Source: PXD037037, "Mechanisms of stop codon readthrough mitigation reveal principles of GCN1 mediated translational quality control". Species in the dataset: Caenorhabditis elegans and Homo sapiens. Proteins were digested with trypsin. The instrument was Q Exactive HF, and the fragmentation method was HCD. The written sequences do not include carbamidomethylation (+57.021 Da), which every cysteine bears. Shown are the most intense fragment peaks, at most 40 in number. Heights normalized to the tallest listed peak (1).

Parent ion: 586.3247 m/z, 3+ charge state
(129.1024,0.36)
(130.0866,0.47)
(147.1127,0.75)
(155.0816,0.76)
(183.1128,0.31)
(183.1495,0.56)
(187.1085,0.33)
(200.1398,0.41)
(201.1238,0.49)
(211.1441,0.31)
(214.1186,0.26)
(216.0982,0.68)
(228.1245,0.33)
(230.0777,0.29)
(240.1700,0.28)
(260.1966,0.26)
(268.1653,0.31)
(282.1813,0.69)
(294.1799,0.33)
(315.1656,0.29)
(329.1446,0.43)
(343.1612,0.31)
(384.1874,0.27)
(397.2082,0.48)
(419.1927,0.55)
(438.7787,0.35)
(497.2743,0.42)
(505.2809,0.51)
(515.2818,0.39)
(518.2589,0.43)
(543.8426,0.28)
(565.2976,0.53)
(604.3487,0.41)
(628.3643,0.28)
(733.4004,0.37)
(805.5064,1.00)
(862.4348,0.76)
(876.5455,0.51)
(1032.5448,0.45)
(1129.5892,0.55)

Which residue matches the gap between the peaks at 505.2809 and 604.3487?
With a residue mass of 99.0684, valine (V) matches the gap of 99.0678.

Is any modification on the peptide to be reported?
Nope.

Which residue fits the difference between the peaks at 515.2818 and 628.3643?
With a residue mass of 113.0841, leucine or isoleucine (L/I) matches the gap of 113.0825.

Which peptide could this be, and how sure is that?
#1 LSVTNIPGIEEVNMIK | firm

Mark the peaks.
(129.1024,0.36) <y1-H2O>
(130.0866,0.47) <y1-NH3>
(147.1127,0.75) <y1>
(155.0816,0.76) <int PG>
(183.1128,0.31) <b2-H2O>
(183.1495,0.56) <int IP-CO>
(187.1085,0.33) <int SV>
(200.1398,0.41) <none>
(201.1238,0.49) <b2>
(211.1441,0.31) <int IP>
(214.1186,0.26) <int VN>
(216.0982,0.68) <int TN>
(228.1245,0.33) <none>
(230.0777,0.29) <none>
(240.1700,0.28) <none>
(260.1966,0.26) <y2>
(268.1653,0.31) <int IPG>
(282.1813,0.69) <b3-H2O>
(294.1799,0.33) <none>
(315.1656,0.29) <int VTN>
(329.1446,0.43) <none>
(343.1612,0.31) <int EVN>
(384.1874,0.27) <none>
(397.2082,0.48) <int PGIE>
(419.1927,0.55) <none>
(438.7787,0.35) <none>
(497.2743,0.42) <b5-H2O>
(505.2809,0.51) <y4>
(515.2818,0.39) <b5>
(518.2589,0.43) <none>
(543.8426,0.28) <none>
(565.2976,0.53) <y10^2>
(604.3487,0.41) <y5>
(628.3643,0.28) <b6>
(733.4004,0.37) <y6>
(805.5064,1.00) <none>
(862.4348,0.76) <y7>
(876.5455,0.51) <none>
(1032.5448,0.45) <y9>
(1129.5892,0.55) <y10>

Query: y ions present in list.
y1, y2, y4, y5, y6, y7, y9 and y10.

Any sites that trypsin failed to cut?
No missed cleavages.